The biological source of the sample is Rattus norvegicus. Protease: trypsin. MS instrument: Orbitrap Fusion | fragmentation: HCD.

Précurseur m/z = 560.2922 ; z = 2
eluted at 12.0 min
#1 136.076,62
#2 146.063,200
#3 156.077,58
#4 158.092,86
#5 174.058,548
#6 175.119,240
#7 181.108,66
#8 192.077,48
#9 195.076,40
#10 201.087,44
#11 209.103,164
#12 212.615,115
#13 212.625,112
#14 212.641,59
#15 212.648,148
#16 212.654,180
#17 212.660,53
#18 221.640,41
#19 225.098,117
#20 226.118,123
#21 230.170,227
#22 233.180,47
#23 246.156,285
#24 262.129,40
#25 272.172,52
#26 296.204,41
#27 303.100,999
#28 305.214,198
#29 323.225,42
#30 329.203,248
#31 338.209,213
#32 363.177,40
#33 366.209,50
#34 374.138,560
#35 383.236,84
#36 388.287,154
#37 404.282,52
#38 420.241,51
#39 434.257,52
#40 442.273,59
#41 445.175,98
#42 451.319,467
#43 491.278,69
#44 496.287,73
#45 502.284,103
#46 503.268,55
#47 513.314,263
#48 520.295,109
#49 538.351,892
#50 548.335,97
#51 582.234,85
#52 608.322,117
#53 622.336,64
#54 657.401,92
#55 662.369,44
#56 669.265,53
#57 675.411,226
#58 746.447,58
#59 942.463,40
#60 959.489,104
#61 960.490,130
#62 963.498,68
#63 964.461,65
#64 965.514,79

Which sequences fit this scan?
(+42.01)-MEAAHSK(+304.21) (99%)

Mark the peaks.
a1 146.063, b1 174.058, int. AH-CO 181.108, int. EA 201.087, int. AH 209.103, int. HS 225.098, b2 303.100, whole tag 305.214, b3 374.138, b4 445.175, y1 451.319, y2 538.351, b5 582.234, y3-H2O 657.401, b6 669.265, y3 675.411, y4 746.447

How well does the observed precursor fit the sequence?
The calculated m/z equals 560.2930; accordingly, the error equals -1.5 ppm.